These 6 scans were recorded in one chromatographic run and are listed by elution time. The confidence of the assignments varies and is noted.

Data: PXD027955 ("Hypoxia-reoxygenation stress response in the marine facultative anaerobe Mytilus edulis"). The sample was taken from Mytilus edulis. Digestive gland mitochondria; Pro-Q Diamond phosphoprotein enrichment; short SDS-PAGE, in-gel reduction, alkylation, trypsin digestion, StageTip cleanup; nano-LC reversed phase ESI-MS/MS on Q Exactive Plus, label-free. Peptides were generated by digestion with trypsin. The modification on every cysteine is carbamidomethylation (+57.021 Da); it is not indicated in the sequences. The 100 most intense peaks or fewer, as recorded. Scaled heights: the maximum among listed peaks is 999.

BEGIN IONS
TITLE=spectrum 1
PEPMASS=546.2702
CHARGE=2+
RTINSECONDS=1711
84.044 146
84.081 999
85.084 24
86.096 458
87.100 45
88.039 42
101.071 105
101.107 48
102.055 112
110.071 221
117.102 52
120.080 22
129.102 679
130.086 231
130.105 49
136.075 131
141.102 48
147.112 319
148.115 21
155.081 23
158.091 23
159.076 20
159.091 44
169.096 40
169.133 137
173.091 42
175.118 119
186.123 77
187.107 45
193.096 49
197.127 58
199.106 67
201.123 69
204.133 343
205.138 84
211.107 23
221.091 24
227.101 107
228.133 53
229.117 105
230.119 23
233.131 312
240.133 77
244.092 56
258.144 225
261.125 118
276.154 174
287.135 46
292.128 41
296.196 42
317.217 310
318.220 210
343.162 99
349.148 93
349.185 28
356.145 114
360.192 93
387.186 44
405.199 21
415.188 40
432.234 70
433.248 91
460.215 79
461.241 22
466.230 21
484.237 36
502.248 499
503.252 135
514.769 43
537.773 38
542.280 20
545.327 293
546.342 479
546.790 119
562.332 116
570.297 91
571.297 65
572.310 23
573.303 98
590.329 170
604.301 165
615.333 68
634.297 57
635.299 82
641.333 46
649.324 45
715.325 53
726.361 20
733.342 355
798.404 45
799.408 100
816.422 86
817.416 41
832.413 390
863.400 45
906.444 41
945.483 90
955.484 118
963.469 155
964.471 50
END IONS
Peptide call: not identified

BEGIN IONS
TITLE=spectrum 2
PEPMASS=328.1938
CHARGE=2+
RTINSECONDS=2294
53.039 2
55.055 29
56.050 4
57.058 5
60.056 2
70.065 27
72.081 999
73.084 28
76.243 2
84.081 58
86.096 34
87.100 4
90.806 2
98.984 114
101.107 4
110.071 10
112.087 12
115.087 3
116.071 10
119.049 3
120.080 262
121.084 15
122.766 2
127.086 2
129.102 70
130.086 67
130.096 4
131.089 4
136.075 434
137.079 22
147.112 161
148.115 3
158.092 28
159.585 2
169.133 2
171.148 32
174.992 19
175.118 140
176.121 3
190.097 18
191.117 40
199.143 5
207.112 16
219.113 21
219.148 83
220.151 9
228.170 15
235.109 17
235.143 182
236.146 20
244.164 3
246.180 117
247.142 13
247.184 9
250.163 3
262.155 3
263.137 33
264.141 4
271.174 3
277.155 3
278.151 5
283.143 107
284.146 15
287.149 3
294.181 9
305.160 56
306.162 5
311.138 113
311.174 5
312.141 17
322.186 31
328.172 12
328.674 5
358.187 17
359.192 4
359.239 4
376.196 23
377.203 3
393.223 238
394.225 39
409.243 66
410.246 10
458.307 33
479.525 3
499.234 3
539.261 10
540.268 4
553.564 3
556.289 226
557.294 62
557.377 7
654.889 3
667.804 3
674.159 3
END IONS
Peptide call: no reliable match

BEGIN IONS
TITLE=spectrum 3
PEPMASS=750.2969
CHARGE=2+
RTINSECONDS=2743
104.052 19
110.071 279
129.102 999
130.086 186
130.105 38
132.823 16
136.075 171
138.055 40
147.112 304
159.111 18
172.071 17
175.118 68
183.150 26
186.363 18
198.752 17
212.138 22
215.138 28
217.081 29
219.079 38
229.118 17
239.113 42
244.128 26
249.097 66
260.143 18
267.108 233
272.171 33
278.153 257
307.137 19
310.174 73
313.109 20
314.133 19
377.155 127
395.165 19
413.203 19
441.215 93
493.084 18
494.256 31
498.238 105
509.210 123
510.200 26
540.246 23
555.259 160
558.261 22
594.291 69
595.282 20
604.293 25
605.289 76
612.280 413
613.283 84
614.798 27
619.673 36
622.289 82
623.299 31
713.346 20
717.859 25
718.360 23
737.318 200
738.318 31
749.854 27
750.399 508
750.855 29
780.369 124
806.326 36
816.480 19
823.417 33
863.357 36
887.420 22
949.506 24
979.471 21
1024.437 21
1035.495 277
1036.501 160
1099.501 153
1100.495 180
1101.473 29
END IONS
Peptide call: not identified

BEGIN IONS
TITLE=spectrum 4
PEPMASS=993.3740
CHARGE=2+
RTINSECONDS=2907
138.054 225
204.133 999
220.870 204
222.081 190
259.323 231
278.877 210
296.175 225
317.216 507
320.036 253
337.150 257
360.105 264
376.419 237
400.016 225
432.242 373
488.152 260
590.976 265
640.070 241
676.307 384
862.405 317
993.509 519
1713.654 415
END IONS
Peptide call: DDEGDTSDSSDNEDKDNK
Assignment confidence: tentative
Assignments: 862.405: y7, 360.105: b3

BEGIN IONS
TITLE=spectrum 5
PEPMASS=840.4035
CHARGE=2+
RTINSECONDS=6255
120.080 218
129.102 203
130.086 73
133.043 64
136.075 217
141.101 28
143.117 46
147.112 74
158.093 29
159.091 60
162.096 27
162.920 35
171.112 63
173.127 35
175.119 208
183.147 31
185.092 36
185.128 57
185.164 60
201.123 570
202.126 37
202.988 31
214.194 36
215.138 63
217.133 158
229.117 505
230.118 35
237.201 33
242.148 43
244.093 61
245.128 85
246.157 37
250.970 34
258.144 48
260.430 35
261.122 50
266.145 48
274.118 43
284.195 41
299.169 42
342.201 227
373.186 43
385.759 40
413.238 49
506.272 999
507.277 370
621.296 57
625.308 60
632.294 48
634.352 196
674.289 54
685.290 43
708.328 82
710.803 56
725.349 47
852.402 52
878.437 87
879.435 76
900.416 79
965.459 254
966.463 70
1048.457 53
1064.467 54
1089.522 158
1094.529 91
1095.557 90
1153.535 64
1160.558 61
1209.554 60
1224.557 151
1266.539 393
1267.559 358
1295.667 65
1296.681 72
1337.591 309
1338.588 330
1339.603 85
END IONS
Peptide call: unassigned

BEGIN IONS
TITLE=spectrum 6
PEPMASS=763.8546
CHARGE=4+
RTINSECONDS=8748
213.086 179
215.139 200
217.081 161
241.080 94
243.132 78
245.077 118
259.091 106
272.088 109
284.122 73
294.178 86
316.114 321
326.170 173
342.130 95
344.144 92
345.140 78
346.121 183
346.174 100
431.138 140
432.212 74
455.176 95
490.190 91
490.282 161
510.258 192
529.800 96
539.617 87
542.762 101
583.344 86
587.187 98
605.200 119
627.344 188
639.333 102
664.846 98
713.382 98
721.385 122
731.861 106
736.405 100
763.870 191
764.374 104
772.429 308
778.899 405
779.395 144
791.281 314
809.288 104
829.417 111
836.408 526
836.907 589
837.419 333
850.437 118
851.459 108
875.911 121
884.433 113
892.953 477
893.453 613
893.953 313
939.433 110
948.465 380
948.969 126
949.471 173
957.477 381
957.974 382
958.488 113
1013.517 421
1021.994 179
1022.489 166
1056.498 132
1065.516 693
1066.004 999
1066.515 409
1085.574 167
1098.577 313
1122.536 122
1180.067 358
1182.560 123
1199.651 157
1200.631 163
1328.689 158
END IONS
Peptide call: no reliable match